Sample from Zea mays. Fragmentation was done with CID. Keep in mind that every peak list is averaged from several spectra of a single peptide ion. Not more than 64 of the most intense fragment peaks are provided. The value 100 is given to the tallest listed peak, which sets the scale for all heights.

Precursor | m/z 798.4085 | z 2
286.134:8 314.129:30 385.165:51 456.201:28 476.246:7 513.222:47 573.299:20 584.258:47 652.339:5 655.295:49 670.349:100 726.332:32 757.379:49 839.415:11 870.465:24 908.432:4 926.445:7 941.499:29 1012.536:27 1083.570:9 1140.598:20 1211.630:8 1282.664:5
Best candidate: (ac)-GDVAAGAAALSPPPMTK (near certain, 99%)
Formula: C69H114N18O23S
Calculated mass: 1594.8025 Da
Matched intensity: 100%
Bonds covered: 11 of 16
Annotation: 286.134: a3, 314.129: b3, 385.165: b4, 456.201: b5, 476.246: y4, 513.222: b6, 573.299: y5, 584.258: b7, 652.339: y6-H2O, 655.295: b8, 670.349: y6, 726.332: b9, 757.379: y7, 839.415: b10, 870.465: y8, 908.432: b11-H2O, 926.445: b11, 941.499: y9, 1012.536: y10, 1083.570: y11, 1140.598: y12, 1211.630: y13, 1282.664: y14